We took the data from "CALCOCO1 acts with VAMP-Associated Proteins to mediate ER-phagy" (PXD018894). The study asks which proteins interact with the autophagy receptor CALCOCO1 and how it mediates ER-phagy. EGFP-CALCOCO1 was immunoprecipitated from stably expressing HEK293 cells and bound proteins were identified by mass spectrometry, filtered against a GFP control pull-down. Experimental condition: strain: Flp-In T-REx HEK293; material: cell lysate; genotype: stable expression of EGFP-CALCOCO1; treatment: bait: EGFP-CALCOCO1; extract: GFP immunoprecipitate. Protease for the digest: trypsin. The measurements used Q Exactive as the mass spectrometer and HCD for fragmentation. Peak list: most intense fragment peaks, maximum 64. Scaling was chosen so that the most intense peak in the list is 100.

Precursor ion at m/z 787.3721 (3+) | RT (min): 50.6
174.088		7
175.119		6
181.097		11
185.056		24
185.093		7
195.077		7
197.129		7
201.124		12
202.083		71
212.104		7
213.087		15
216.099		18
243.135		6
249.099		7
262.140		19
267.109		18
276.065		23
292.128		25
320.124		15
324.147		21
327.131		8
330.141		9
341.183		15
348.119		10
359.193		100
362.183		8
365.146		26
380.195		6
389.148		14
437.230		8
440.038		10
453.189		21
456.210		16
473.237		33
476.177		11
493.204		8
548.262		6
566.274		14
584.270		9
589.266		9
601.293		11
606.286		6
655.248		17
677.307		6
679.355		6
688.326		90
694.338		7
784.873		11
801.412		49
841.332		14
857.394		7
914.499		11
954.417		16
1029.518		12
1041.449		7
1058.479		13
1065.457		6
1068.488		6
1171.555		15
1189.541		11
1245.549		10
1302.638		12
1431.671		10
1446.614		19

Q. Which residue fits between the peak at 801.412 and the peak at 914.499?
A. The residue matching the gap of 113.087 is leucine or isoleucine (L/I), residue mass 113.084.

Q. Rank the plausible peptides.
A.
1) SNYQLWHELC(+57.02)DLISQNPDK (prob. 99%)

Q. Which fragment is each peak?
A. 262.140 (y2 +DK) | 359.193 (y3 +P) | 473.237 (y4 +N) | 601.293 (y5 +Q) | 688.326 (y6 +S) | 801.412 (y7 +I) | 914.499 (y8 +L) | 1029.518 (y9 +D) | 1302.638 (y11 +LC(+57.02)) | 1431.671 (y12 +E) | 784.873 (y13++ +H) | 202.083 (b2 +SN) | 365.146 (b3 +Y) | 493.204 (b4 +Q) | 606.286 (b5 +L) | 1058.479 (b8 +WHE) | 1171.555 (b9 +L) | 1446.614 (b11 +C(+57.02)D) | 341.183 (y3-H2O) | 456.210 (y4-NH3) | 584.270 (y5-NH3) | 185.056 (b2-NH3) | 348.119 (b3-NH3) | 476.177 (b4-NH3) | 589.266 (b5-NH3) | 1041.449 (b8-NH3) | 174.088 (a2) | 185.093 (internal-PD-CO) | 201.124 (internal-IS) | 212.104 (internal-NP) | 213.087 (internal-PD) | 216.099 (internal-SQ) | 243.135 (internal-EL) | 249.099 (internal-HE-H2O) | 267.109 (internal-HE) | 276.065 (internal-C(+57.02)D) | 292.128 (internal-YQ) | 324.147 (internal-WH) | 327.131 (internal-NPD) | 330.141 (internal-SQN) | 362.183 (internal-HEL-H2O) | 380.195 (internal-HEL) | 389.148 (internal-LC(+57.02)D) | 437.230 (internal-LWH) | 453.189 (internal-WHE) | 566.274 (internal-LWHE)